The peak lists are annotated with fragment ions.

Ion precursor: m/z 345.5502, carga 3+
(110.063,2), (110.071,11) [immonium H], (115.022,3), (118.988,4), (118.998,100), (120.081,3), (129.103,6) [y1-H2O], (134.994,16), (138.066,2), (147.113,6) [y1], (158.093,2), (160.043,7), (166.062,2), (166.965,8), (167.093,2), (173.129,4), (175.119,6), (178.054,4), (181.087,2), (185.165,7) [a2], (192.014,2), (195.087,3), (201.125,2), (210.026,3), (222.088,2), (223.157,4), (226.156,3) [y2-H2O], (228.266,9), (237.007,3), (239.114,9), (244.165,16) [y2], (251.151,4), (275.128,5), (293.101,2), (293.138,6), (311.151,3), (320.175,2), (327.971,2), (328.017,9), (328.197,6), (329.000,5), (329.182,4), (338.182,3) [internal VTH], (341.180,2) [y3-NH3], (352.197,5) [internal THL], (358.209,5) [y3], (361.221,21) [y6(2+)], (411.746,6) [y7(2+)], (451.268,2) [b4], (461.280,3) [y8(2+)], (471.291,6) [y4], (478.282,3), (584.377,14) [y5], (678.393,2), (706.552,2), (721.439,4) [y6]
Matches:
1. LVTHLLNPK, probability 99%
Modified residues: none; Precursor mass error: +0.3 ppm; Neutral mass: 1033.629 Da

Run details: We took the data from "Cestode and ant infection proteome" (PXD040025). The sample under study is from Temnothorax nylanderi. Peptides were generated by digestion with trypsin. Spectra were recorded on Q Exactive HF using HCD fragmentation.